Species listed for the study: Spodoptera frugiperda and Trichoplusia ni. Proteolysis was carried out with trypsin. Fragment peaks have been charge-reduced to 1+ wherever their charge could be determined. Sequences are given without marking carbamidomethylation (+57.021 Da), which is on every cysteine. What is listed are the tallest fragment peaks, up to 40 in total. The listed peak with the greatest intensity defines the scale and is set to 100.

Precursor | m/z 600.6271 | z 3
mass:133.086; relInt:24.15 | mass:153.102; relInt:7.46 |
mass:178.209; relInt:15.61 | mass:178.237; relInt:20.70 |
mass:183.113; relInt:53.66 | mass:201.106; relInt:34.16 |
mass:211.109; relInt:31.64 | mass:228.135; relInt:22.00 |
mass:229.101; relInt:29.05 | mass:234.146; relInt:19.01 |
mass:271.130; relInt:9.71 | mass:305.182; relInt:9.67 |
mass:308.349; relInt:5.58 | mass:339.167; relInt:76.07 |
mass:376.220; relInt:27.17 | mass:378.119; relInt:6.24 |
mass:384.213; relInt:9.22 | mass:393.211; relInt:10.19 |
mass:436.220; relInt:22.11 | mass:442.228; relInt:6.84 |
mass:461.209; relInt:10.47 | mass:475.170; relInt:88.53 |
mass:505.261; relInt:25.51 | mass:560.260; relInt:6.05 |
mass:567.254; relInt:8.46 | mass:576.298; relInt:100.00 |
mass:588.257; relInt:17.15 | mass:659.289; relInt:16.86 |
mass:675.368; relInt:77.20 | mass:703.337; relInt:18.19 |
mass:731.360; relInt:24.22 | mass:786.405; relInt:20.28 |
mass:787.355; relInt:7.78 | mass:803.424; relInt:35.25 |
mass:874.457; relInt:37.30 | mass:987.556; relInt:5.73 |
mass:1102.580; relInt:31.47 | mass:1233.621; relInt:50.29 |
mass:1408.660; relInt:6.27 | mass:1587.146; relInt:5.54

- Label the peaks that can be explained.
  234.15 -> y2 +SK; 305.18 -> y3 +A; 376.22 -> y4 +A; 505.26 -> y5 +E; 576.30 -> y6 +A; 675.37 -> y7 +V; 803.42 -> y8 +Q; 874.46 -> y9 +A; 987.56 -> y10 +L; 1102.58 -> y11 +D; 1233.62 -> y12 +M; 731.36 -> y14++ +PM; 211.11 -> b2 +(pyro)-QV; 339.17 -> b3 +Q; 436.22 -> b4 +P; 567.25 -> b5 +M; 786.41 -> y8-NH3; 393.21 -> y8-H2O++; 183.11 -> a2; 201.11 -> int(PM-CO); 228.14 -> int(VQ); 229.10 -> int(PM); 475.17 -> int(PMMD); 588.26 -> int(PMMDL); 659.29 -> int(PMMDLA)

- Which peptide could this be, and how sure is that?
  (pyro)-QVQPMMDLAQVAEAASK
Estimated probability: 0.99

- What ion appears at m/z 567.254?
  That's b5 at m/z 567.254, in other words the first 5 residues (QVQPM), charge 1+.

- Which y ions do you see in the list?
  y2, y3, y4, y5, y6, y7, y8, y9, y10, y11, y12 and y14.

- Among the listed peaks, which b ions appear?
  b2, b3, b4 and b5.

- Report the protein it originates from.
  Eukaryotic translation initiation factor 3 subunit F (LOC113506587, A0A7E5WWK3, Trichoplusia ni), residues 179 to 195.